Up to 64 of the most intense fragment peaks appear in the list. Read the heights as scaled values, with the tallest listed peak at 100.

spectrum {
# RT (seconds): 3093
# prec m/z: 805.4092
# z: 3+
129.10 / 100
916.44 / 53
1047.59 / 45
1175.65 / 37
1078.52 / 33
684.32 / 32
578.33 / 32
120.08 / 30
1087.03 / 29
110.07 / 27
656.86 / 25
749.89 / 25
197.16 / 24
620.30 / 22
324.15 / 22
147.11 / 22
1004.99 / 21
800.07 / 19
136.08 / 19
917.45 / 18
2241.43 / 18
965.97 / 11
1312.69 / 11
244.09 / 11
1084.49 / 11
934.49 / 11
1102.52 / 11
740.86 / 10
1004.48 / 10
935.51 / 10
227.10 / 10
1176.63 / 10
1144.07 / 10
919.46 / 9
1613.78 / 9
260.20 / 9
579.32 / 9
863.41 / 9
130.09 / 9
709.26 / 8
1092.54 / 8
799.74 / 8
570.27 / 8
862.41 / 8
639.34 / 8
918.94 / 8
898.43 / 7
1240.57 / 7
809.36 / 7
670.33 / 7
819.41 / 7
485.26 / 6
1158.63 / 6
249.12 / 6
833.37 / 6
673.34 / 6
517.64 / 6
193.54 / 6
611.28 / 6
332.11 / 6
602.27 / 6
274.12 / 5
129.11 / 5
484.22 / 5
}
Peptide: KINESTQN(deam)WHQLENIGNFIK, probability 80% or KINESTQ(deam)NWHQLENIGNFIK, probability 10% or KIN(deam)ESTQNWHQLENIGNFIK, probability 5%
Same sequence; the site is what is uncertain.
Measured neutral mass: 2413.206 Da
Interpreted peaks (top candidate):
147.11: y(1)
260.20: y(2)
578.33: y(5)
934.49: y(8)
1047.59: y(9)
1175.65: y(10)
1312.69: y(11)
656.86: y(11)++
749.89: y(12)++
1087.03: y(18)++
916.44: b(8)
1102.52: b(9)
620.30: b(10)++
684.32: b(11)++
740.86: b(12)++
862.41: b(14)++
918.94: b(15)++
1004.48: b(17)++
129.10: y(1)-H2O
130.09: y(1)-NH3
579.32: y(10)-H2O++
1078.52: y(18)-NH3++
898.43: b(8)-H2O
611.28: b(10)-H2O++
799.74: precursor-NH3+++
244.09: internal NE
324.15: internal WH
110.07: immonium H
120.08: immonium F
800.07: precursor-NH3+++ iso1
1004.99: b(17)++ iso1

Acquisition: The sample was prepared from Homo sapiens. Protease: trypsin. Fragmented using HCD.